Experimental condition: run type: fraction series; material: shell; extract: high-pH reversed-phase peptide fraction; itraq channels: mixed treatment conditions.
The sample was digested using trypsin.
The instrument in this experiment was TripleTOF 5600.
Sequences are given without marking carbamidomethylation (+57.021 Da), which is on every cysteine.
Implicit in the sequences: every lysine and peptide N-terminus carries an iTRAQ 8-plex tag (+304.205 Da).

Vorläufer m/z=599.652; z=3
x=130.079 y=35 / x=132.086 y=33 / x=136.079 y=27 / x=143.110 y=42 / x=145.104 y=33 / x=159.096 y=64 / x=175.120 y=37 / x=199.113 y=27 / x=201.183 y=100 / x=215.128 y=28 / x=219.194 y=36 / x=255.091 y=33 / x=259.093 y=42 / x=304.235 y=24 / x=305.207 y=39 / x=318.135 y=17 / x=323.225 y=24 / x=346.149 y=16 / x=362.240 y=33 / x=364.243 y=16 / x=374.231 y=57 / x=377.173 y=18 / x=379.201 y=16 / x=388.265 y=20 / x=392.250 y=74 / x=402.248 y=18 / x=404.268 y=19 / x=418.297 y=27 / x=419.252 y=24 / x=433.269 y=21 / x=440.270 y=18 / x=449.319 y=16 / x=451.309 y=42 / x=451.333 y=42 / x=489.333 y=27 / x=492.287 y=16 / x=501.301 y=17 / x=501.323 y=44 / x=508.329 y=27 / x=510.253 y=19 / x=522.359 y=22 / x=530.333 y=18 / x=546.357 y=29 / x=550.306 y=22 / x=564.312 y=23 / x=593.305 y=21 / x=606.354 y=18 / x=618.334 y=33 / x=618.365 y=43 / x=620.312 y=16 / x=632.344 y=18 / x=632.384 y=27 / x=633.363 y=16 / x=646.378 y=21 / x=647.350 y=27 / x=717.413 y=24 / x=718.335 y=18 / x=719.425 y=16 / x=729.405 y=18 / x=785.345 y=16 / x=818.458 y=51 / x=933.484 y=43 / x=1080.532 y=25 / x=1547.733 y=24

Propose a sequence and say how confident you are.
SPEVFDWMVNIR, probability 0.99

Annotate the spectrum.
159.096 is W immonium, 175.120 is y(1), 364.243 is a(1), 392.250 is b(1), 402.248 is y(3), 501.323 is y(4), 618.334 is b(3), 632.344 is y(5), 717.413 is b(4), 933.484 is y(7), 1080.532 is y(8)

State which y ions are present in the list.
y1, y3, y4, y5, y7 and y8.

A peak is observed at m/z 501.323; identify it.
The m/z 501.323 peak is y(4), meaning the last 4 residues (VNIR), charge 1+.

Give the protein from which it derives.
IAA-amino acid hydrolase ILR1-like (Ahy_B09g095082, A0A444XCV2), residues 37 to 48 (shared; other genes: 1).

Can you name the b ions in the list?
b1, b3 and b4.